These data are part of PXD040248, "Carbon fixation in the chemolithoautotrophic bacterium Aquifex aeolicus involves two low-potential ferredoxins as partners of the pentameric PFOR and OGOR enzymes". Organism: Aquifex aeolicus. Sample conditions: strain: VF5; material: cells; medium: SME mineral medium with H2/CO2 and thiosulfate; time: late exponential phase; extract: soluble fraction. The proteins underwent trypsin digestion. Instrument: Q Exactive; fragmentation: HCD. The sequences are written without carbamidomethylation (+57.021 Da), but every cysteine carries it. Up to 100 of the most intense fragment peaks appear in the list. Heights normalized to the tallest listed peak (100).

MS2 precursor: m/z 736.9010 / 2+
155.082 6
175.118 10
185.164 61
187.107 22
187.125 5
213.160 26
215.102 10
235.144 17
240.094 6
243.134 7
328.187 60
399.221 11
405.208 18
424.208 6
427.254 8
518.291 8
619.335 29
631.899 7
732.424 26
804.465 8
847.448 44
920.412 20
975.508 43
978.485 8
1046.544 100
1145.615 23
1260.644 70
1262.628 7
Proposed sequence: LVDVAQDITITER, 0.99
Formula: C63H109N17O23
Precursor error: -0.5 ppm
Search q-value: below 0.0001
Protein match: DNA-directed RNA polymerase subunit beta' (rpoC, O67763)
Protein positions: 914-926
Species: Aquifex aeolicus
Observed mass: 1471.787 Da
Residues the ladder does not order: L1-V2, T11-E12
Labelled peaks:
mz,ion
175.12,y1
185.16,a2
187.11,int VD-CO
213.16,b2
215.10,int VD
328.19,b3
405.21,y3
427.25,b4
518.29,y4
619.34,y5
732.42,y6
847.45,y7
975.51,y8
1046.54,y9
1145.62,y10
1260.64,y11